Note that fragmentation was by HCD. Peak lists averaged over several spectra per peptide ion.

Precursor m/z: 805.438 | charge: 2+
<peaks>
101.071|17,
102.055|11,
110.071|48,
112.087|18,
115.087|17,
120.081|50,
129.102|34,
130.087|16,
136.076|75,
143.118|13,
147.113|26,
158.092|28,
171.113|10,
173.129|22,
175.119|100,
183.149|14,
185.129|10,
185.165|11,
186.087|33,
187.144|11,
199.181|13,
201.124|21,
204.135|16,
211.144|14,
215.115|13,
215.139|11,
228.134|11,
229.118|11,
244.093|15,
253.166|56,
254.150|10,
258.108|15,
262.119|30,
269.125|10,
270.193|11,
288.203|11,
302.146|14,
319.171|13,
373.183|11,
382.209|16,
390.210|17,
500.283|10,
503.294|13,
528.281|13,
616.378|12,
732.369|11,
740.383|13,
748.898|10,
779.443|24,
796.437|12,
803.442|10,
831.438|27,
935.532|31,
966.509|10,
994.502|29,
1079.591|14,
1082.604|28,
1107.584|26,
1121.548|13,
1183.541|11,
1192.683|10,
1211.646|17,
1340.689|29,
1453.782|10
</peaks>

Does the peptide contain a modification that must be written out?
The answer is no.

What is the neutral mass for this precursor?
1608.861 Da, found by subtracting 1.00728 from the m/z and multiplying the difference by 2.

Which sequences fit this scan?
LREEFGVYLIASGR
Assignment confidence: near certain

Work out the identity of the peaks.
175.119 = y_1, 319.171 = y_3, 390.210 = y_4, 503.294 = y_5, 616.378 = y_6, 779.443 = y_7, 935.532 = y_9, 1082.604 = y_10, 1211.646 = y_11, 1340.689 = y_12, 748.898 = y_13(2+), 270.193 = b_2, 528.281 = b_4, 732.369 = b_6, 831.438 = b_7, 994.502 = b_8, 1107.584 = b_9, 158.092 = y_1-17, 215.115 = y_2-17, 302.146 = y_3-17, 373.183 = y_4-17, 740.383 = y_13-17(2+), 253.166 = b_2-17, 382.209 = b_3-17, 500.283 = a_4, 803.442 = a_7, 966.509 = a_8, 1079.591 = a_9, 796.437 = p-18(2+), 185.129 = int IA, 102.055 = immonium E, 112.087 = immonium R-17, 120.081 = immonium F, 136.076 = immonium Y

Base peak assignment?
The peak at m/z 175.119 comes from y_1, that is, the last residue (R), charge 1+.

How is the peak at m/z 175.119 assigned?
Assignment for m/z 175.119: y_1, i.e. the last residue (R), charge 1+.

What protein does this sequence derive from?
Aromatic-amino-acid aminotransferase (tyrB, P04693), residues 362 to 375.

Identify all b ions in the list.
b2, b4, b6, b7, b8 and b9.